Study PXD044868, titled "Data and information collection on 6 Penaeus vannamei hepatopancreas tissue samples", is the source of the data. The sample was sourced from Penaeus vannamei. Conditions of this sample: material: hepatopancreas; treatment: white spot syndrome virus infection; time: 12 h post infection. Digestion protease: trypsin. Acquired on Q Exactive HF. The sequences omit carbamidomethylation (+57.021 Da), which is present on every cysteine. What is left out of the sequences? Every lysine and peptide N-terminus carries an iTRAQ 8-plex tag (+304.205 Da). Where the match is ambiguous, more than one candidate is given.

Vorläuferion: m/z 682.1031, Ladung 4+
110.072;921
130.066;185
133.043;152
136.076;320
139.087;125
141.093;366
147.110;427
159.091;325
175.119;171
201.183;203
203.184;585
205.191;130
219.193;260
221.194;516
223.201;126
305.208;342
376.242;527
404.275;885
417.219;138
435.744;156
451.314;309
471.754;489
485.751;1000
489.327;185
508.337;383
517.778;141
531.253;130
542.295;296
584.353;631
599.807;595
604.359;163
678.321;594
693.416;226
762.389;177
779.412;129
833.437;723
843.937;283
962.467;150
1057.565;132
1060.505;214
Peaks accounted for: 133.043: immonium C(cam), 136.076: immonium Y, 159.091: immonium W, 305.208: cleaved tag, 376.242: b1, 451.314: y1, 489.327: b2, 508.337: y2, 604.359: b3, 693.416: y4, 779.412: b8++, 843.937: b9++, 962.467: b6
Best hit: AIDQDDYKEWCGQGK [99%]
Precursor error: -4.1 ppm; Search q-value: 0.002; Organism: Penaeus vannamei; Specificity: one end was not made by the enzyme; Order not shown by the fragments: Q4-D6, Y7-K8, W10-C11, G12-Q13